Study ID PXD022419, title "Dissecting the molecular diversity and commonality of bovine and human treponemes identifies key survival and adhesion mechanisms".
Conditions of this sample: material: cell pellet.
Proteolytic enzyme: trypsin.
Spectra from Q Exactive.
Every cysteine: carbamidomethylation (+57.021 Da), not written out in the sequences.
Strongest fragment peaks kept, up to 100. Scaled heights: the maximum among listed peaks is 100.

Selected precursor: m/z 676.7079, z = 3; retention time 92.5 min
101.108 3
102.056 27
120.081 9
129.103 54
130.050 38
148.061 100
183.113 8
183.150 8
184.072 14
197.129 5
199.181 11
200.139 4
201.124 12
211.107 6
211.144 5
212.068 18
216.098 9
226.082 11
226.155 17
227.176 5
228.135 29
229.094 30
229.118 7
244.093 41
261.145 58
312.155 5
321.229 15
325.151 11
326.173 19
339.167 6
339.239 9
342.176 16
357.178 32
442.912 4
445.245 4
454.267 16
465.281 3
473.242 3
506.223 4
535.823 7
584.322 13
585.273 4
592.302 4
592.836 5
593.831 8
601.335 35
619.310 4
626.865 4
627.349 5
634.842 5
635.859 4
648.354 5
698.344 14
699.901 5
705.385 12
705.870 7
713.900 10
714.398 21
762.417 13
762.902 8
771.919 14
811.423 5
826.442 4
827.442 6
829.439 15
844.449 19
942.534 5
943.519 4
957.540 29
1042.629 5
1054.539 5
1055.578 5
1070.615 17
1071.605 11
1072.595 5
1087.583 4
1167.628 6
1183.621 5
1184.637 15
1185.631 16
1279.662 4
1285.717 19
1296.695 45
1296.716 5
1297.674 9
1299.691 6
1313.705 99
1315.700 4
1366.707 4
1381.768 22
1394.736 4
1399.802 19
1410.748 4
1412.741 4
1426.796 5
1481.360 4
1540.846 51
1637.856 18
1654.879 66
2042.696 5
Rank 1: KPLDFKDILNEINNLIE [99%]
Theoretical neutral mass: 2027.0939 Da
Intensity explained: 76%
Fragment ions:
148.061  y1
261.145  y2
1184.637  y10
1299.691  y11
714.398  y12++
226.155  b2
339.239  b3
454.267  b4
601.335  b5
844.449  b7
957.540  b8
1070.615  b9
535.823  b9++
592.836  b10++
1313.705  b11
1426.796  b12
713.900  b12++
1540.846  b13
1654.879  b14
130.050  y1-H2O
1054.539  y9-NH3
1410.748  y12-NH3
705.870  y12-NH3++
321.229  b3-H2O
826.442  b7-H2O
827.442  b7-NH3
1167.628  b10-NH3
584.322  b10-NH3++
1296.695  b11-NH3
648.354  b11-H2O++
705.385  b12-NH3++
762.417  b13-NH3++
1637.856  b14-NH3
101.108  a1
1042.629  a9
1285.717  a11
183.150  int(PL-CO)
199.181  int(IL-CO)
200.139  int(LN-CO)
201.124  int(LD-CO)
211.144  int(PL)
216.098  int(NE-CO)
226.082  int(NE-H2O)
227.176  int(IL)
228.135  int(LN)
229.094  int(NN)
229.118  int(LD)
244.093  int(NE)
326.173  int(PLD)
339.167  int(LNE-H2O)
342.176  int(INN)
357.178  int(LNE)
473.242  int(PLDF)
506.223  int(DFKD)
102.056  immonium E
120.081  immonium F
1185.631  y10 isotope